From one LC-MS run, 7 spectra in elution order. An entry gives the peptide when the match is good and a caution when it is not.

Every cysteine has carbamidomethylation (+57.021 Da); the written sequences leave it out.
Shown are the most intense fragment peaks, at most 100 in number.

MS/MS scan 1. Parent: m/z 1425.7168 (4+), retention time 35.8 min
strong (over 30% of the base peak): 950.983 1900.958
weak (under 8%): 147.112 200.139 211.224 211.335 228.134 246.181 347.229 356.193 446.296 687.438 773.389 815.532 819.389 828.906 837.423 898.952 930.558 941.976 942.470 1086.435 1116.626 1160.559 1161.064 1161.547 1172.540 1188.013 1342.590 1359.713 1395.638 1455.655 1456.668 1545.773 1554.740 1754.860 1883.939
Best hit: unknown

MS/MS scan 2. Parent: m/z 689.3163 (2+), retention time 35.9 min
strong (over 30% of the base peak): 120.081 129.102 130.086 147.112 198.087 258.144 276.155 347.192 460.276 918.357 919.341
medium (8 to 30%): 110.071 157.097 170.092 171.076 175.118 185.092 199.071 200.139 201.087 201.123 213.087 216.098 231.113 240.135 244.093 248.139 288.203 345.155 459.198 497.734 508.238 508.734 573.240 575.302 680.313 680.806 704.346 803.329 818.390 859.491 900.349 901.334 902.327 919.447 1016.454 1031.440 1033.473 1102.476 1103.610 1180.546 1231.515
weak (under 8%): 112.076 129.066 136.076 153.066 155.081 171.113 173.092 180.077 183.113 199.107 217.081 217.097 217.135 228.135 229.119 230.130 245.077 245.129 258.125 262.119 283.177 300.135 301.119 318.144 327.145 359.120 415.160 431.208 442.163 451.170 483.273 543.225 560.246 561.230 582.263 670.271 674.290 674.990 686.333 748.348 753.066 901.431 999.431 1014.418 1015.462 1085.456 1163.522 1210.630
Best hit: EVEGCEVDLAEK
P(correct): 0.30
Runners-up: anything else [0.70]
Annotation: [(129.102, "y1-H2O"), (130.086, "y1-NH3"), (147.112, "y1"), (201.123, "a2"), (229.119, "b2"), (258.144, "y2-H2O"), (276.155, "y2"), (347.192, "y3"), (460.276, "y4"), (575.302, "y5"), (680.313, "precursor-H2O^2"), (680.806, "precursor-NH3^2"), (803.329, "b7"), (900.349, "b8-H2O"), (918.357, "b8"), (1031.440, "b9"), (1102.476, "b10"), (1231.515, "b11")]

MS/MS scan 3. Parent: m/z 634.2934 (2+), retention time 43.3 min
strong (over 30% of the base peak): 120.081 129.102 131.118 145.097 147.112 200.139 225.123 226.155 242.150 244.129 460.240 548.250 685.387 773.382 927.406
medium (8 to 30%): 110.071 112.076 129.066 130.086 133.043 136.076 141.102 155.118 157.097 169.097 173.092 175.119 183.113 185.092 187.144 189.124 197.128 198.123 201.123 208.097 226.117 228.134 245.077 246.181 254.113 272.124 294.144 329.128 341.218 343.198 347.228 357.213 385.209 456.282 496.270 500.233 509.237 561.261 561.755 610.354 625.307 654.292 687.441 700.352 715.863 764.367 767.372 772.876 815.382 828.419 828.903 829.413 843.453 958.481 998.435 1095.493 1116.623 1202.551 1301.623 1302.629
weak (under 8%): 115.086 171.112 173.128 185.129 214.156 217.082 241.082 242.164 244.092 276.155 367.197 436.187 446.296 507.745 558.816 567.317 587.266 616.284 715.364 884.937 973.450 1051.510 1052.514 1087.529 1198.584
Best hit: TAPACLCEAFK
P(correct): 0.90
Calculated monoisotopic mass: 1266.5737 Da
Annotation: [(120.081, "imm(F)"), (129.102, "y1-H2O"), (130.086, "y1-NH3"), (133.043, "imm(C(cam))"), (145.097, "a2"), (147.112, "y1"), (173.092, "b2"), (242.150, "a3"), (329.128, "internal-PAC"), (548.250, "y9^2"), (654.292, "y5"), (767.372, "y6"), (927.406, "y7"), (998.435, "y8"), (1095.493, "y9")]

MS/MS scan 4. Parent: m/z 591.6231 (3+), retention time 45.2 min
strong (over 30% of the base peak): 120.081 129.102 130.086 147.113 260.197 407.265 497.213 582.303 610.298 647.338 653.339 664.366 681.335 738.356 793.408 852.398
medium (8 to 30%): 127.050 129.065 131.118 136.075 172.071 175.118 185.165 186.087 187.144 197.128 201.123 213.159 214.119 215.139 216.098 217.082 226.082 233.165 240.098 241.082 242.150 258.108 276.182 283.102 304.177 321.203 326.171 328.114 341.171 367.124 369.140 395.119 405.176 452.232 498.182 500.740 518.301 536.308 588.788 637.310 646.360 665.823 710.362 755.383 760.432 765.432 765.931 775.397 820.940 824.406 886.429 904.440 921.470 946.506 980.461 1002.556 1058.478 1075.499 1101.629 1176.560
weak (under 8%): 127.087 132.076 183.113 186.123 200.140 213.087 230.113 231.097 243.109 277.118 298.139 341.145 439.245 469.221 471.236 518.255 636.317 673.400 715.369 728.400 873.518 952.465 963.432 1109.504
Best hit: none found

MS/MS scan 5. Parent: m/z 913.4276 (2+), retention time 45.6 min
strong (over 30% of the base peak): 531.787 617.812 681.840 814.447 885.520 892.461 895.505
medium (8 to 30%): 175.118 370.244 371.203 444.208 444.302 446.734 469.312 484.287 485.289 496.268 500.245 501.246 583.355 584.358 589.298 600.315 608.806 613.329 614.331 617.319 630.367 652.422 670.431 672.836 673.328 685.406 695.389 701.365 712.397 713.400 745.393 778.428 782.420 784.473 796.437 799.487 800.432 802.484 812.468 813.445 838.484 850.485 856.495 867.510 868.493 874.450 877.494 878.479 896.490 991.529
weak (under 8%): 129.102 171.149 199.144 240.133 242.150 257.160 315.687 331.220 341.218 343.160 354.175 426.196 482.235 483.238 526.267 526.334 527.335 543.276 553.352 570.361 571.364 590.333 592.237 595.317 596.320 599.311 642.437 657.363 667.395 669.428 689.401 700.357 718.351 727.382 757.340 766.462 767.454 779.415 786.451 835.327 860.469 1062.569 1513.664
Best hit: no confident match

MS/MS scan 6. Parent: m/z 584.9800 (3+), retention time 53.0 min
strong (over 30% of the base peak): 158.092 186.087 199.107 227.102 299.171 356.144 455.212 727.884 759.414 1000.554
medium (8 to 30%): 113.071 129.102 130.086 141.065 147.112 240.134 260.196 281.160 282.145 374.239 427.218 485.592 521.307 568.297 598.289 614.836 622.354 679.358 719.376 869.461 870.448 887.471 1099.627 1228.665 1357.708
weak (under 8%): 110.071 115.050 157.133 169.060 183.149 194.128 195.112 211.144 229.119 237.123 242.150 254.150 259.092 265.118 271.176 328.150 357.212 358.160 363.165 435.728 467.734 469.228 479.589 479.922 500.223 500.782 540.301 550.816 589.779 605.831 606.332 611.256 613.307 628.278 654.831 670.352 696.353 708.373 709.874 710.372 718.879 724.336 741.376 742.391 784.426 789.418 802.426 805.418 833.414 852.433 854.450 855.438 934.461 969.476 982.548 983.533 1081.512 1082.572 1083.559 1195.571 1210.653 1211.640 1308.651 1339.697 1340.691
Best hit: NAIVGSPNEATRPDALK
P(correct): 0.35
Runners-up: NIAVGSPNEATRPDALK [0.05]; anything else [0.60]
Two adjacent residues could be the other way round.
Annotation (top candidate): [(129.102, "y1-H2O"), (130.086, "y1-NH3"), (147.112, "y1"), (158.092, "a2"), (169.060, "b2-NH3"), (186.087, "b2"), (260.196, "y2"), (271.176, "a3"), (281.160, "b3-H2O"), (282.145, "b3-NH3"), (299.171, "b3"), (357.212, "internal-IVGS"), (485.592, "y14^3"), (500.782, "y9^2"), (606.332, "y11^2"), (718.879, "y14-H2O^2"), (719.376, "y14-NH3^2"), (727.884, "y14^2"), (784.426, "y15^2"), (982.548, "y9-H2O"), (983.533, "y9-NH3"), (1000.554, "y9"), (1211.640, "y11")]

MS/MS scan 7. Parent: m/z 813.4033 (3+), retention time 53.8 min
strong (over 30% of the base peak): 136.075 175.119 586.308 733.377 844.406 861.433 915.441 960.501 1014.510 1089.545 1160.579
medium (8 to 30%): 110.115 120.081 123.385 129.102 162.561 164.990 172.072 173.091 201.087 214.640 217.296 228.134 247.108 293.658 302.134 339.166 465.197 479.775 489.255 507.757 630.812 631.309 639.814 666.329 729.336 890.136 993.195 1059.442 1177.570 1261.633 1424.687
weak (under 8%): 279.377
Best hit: unassigned

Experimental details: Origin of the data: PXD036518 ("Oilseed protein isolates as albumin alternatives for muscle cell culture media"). Experimental condition: organism: Glycine max; material: soybean protein isolate; extract: alkaline extraction, acid precipitation, soluble at pH 7.2, ultrafiltration 3 kDa. The sample was digested using trypsin. Acquisition: HCD on Orbitrap Exploris 480.